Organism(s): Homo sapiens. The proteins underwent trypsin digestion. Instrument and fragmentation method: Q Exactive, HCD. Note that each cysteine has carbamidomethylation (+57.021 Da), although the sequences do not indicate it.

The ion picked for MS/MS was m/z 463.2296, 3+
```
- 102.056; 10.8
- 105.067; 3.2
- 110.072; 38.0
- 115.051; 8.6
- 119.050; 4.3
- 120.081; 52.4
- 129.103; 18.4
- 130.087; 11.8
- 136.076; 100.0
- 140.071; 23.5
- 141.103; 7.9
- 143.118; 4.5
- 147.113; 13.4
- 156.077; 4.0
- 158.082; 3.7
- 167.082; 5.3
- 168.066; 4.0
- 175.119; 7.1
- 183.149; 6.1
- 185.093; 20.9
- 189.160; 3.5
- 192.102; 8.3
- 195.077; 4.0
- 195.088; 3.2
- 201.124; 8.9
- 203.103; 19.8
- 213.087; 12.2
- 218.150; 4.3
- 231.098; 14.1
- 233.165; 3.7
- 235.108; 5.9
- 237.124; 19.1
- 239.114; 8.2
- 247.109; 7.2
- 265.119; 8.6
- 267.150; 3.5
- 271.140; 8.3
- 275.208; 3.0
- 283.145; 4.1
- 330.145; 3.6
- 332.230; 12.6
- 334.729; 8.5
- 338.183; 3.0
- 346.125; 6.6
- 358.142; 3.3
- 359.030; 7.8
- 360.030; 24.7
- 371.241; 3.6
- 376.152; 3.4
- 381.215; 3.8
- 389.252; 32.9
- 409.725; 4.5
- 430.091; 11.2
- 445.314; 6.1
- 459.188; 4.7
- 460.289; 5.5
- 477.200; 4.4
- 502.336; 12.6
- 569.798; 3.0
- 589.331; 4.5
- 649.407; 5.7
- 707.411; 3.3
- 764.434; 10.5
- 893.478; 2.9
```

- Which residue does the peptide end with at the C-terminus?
  K = lysine.

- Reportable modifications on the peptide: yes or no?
  Yes, the following: a diglycine remnant of ubiquitin on K9.

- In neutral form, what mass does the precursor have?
  1386.667 Da [(m/z − 1.00728) × 3].

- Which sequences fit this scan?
  ETYTEDFIK(+114.04)K
How sure: 99%
Competing matches: none found

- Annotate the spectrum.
  102.056 → a1
120.081 → imm. F
129.103 → y1-H2O
130.087 → y1-NH3
136.076 → imm. Y
147.113 → y1
203.103 → a2
213.087 → b2-H2O
231.098 → b2
237.124 → int. TY-CO
247.109 → int. TY-H2O
265.119 → int. TY
346.125 → int. TED
371.241 → y2-H2O
376.152 → b3-H2O
389.252 → y2
477.200 → b4-H2O
502.336 → y3
649.407 → y4
764.434 → y5
893.478 → y6

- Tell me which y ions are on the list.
  y1, y2, y3, y4, y5 and y6.

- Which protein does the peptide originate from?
  Small ribosomal subunit protein uS9m (MRPS9, P82933), residues 67 to 76.